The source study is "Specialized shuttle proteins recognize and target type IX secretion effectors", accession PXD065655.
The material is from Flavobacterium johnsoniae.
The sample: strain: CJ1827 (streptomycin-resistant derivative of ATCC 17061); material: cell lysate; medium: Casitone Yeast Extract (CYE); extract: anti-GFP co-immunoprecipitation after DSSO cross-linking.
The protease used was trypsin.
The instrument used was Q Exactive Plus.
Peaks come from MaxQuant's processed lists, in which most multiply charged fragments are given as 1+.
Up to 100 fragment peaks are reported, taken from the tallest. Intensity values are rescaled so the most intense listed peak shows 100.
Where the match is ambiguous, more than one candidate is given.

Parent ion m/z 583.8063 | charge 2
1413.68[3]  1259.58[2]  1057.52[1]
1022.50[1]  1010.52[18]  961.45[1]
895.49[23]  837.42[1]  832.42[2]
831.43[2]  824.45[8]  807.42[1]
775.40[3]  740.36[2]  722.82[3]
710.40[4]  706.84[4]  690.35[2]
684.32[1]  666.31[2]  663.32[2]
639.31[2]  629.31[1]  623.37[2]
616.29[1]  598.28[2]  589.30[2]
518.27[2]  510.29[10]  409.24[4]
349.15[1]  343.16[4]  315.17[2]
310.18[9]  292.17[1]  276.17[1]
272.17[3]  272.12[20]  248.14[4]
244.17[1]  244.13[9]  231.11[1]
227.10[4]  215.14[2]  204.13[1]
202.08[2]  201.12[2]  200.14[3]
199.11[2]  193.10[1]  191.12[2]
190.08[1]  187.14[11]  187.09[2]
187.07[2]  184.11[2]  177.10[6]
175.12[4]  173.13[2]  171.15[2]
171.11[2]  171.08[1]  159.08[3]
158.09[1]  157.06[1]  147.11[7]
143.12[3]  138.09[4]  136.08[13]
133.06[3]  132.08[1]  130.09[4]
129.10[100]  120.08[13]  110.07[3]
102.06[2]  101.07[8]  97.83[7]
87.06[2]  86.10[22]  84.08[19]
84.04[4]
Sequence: (+57.02)-VDANSITVYK [moderate]
Peaks accounted for:
mz,ion
147.11,y1
310.18,y2
409.24,y3
510.29,y4
623.37,y5
710.40,y6
824.45,y7
895.49,y8
1010.52,y9
272.12,b2
343.16,b3
130.09,y1-NH3
292.17,y2-H2O
807.42,y7-NH3
639.31,b6-H2O
740.36,b7-H2O
129.10,a1
244.13,a2
315.17,a3
159.08,DA-CO internal
173.13,SI-CO internal
187.07,DA internal
187.14,IT-CO internal
201.12,SI internal
202.08,NS internal
215.14,IT internal
84.08,imm(K-NH3)
86.10,imm(L/I)
87.06,imm(N)
136.08,imm(Y)